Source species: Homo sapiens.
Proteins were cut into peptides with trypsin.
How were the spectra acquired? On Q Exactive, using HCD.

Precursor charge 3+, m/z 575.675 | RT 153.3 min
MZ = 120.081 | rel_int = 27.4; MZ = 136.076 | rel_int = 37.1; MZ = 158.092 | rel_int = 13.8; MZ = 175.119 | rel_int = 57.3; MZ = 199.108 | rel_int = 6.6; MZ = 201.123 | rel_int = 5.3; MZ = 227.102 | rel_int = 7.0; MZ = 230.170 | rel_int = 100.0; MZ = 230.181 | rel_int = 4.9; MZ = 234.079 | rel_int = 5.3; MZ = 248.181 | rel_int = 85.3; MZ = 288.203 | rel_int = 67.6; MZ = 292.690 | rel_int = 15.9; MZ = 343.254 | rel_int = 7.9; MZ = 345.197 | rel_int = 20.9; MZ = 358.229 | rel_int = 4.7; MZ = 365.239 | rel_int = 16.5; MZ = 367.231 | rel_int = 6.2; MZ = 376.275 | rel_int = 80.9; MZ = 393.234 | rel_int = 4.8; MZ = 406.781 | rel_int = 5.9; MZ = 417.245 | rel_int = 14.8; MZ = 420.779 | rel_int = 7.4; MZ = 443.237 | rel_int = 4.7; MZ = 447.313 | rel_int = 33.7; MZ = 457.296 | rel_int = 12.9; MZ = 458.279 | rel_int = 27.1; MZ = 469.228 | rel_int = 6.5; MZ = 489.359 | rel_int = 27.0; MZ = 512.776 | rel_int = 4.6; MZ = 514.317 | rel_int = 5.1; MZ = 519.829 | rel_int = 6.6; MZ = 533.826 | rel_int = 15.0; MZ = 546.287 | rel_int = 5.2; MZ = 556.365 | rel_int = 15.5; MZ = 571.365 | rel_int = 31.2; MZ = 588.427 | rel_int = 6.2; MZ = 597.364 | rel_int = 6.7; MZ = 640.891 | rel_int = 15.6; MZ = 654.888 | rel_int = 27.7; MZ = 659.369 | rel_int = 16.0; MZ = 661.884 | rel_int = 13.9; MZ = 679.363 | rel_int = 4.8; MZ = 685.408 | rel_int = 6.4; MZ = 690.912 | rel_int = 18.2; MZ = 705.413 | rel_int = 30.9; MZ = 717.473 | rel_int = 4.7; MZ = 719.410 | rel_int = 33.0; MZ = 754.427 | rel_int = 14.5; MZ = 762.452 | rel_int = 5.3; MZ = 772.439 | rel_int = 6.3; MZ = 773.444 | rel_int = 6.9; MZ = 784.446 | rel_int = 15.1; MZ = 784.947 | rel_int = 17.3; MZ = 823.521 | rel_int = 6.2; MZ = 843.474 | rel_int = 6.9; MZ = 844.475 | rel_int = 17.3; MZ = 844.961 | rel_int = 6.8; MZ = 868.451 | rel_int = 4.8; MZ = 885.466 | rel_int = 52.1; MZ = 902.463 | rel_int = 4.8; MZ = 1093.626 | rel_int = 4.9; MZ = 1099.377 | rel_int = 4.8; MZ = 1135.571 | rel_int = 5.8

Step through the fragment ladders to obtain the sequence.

The precursor's neutral mass is 1724.003 Da, given m/z 575.675 and charge 3+.

y ions: C-terminus first, starting mass water plus a proton (19.018):
y1 175.119: +156.101 = R
y2 288.203: +113.084 = L/I
y3 417.245: +129.042 = E
y4 546.287: +129.042 = E
y5 659.369: +113.082 = L/I
y7 885.466: +226.097 = a gap, perhaps E + P
From the final y ion to the full peptide (MH+): 839.54 = residues not identified by this step

b ladder from the N-terminus, baseline proton = 1.007:
b1 345.197: +344.190 = D with the terminal +229.16
b2 458.279: +113.082 = L/I
b3 571.365: +113.086 = L/I

b 571.365 plus y 885.466 differs from the neutral mass plus two protons by 269.19 = a gap, perhaps L/I + R

These singly charged ions give only part of the sequence: (+229.16)-DLL[gap 269.19][gap 226.097]LEELR. L stands for leucine or isoleucine, which have the same mass.

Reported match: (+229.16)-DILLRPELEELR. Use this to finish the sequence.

The gap of 269.19 is LR, calculated 269.185.
The gap of 226.097 is PE, calculated 226.095.
The peptide's calculated mass is 1724.004 Da.

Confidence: high, 99%
Annotation:
| m/z | ion |
|---|---|
| 158.092 | y1-NH3 |
| 175.119 | y1 |
| 230.170 | cleaved tag |
| 288.203 | y2 |
| 345.197 | b1 |
| 417.245 | y3 |
| 420.779 | b5(2+) |
| 443.237 | y7(2+) |
| 458.279 | b2 |
| 469.228 | PELE internal |
| 512.776 | y8-NH3(2+) |
| 533.826 | b7(2+) |
| 546.287 | y4 |
| 571.365 | b3 |
| 654.888 | b9(2+) |
| 659.369 | y5 |
| 690.912 | y11(2+) |
| 719.410 | b10(2+) |
| 823.521 | b5-NH3 |
| 885.466 | y7 |